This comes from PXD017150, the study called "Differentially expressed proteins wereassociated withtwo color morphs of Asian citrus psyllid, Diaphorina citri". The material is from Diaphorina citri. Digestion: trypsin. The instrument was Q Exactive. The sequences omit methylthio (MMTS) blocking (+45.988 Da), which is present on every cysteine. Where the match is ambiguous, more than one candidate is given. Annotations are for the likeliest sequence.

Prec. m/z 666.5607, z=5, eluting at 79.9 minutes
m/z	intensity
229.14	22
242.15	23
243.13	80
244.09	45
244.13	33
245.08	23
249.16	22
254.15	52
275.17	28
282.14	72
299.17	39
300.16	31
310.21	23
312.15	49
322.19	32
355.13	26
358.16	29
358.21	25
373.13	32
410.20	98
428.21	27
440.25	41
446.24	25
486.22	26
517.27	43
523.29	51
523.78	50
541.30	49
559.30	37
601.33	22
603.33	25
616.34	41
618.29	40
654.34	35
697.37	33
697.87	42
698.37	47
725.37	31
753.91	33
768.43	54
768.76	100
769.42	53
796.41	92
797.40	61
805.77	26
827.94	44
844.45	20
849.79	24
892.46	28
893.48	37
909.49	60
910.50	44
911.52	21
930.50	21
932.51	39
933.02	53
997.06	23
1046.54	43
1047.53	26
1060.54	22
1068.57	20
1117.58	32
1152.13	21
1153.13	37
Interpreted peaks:
internal-QL 242.15
internal-IE 243.13
internal-DQ 244.09
internal-DK 244.13
internal-ED 245.08
y3 275.17
b3-H2O 282.14
internal-AVQ 299.17
b3 300.16
internal-PVD 312.15
internal-LAH 322.19
internal-EDQ-H2O 355.13
internal-IED 358.16
internal-PLF 358.21
internal-EDQ 373.13
b4-H2O 410.20
b4 428.21
internal-PVDK 440.25
y5 446.24
internal-IEDQ 486.22
y6 517.27
b5-H2O 523.29
y11++ 523.78
b5 541.30
y12++ 559.30
y7 654.34
y14++ 697.37
y14++ iso1 697.87
y14++ iso2 698.37
y8 725.37
y15++ 753.91
y22+++ 768.43
y22+++ iso1 768.76
y9 796.41
y25+++ 892.46
y10 909.49
y18++ 932.51
y18++ iso1 933.02
y11 1046.54
y12 1117.58
y22++ 1152.13
Interpretation: EAVQLIEDQPVDKPLFLYLAHLAAHAGNAGK - very strong, 99%
Explained intensity: 71% | Bond coverage: 17 of 30 | Protein's organism: Diaphorina citri